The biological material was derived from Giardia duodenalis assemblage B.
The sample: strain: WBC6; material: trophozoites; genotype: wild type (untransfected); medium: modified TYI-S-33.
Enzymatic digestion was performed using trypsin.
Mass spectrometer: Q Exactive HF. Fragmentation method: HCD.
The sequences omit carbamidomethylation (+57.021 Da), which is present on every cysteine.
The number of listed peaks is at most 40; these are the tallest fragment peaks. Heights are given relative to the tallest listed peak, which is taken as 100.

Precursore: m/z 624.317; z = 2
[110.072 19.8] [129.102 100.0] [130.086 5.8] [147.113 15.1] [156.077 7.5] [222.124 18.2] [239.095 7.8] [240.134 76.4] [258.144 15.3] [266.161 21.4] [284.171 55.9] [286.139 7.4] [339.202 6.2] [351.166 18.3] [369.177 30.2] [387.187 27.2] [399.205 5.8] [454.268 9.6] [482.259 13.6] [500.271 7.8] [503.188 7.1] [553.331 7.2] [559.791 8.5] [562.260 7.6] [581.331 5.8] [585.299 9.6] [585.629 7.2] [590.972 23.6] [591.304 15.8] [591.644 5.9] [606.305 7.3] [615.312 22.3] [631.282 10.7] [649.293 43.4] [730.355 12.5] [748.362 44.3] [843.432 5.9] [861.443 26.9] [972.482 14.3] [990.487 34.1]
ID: EKEIVSYDHK (confidence 0.99)
Formula: C55H86N14O19
Monoisotopic mass: 1246.6194 Da
Cleavages seen: 8 of 9
Residues the ladder does not order: Y7-D8
Annotation:
y1: 147.113
y2: 284.171
y4: 562.260
y5: 649.293
y6: 748.362
y7: 861.443
y8: 990.487
y9^2: 559.791
b2: 258.144
b3: 387.187
b4: 500.271
y1-H2O: 129.102
y1-NH3: 130.086
y2-H2O: 266.161
y5-H2O: 631.282
y6-H2O: 730.355
y7-H2O: 843.432
y8-H2O: 972.482
b2-H2O: 240.134
b3-H2O: 369.177
b4-H2O: 482.259
b5-H2O: 581.331
precursor-H2O^2: 615.312
int SYDH: 503.188
H immonium: 110.072